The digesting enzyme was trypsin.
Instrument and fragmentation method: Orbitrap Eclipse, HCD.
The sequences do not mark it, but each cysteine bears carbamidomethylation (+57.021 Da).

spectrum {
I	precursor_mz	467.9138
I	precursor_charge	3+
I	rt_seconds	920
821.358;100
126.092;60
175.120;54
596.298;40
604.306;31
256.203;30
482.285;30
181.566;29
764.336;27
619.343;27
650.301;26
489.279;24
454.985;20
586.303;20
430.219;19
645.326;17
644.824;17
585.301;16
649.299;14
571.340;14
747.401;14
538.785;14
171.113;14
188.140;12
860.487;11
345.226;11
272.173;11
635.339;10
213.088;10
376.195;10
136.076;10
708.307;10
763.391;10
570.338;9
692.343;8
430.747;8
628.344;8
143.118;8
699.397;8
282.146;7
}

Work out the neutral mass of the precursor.
(m/z − 1.00728) × 3 = 1400.720 Da.

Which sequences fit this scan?
IPDSELQHHK[Acetyl]R, 99%

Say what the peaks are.
126.092,imm. K(ac)-NH3
143.118,imm. K(ac)
175.120,y1+
345.226,y2+
430.219,y10+++
430.747,y6++
482.285,y3+
538.785,y8++
596.298,y9++
619.343,y4+
644.824,y10++
645.326,y10++ isotope
747.401,y5+
860.487,y6+
Apparently also in the isolation window: IGCDINSR, charge 2, m/z 467.73; its peaks: b2+ 171.113, y3+ 376.195, y4+ 489.279, y5+ 604.306, y6+ 764.336, y7+ 821.358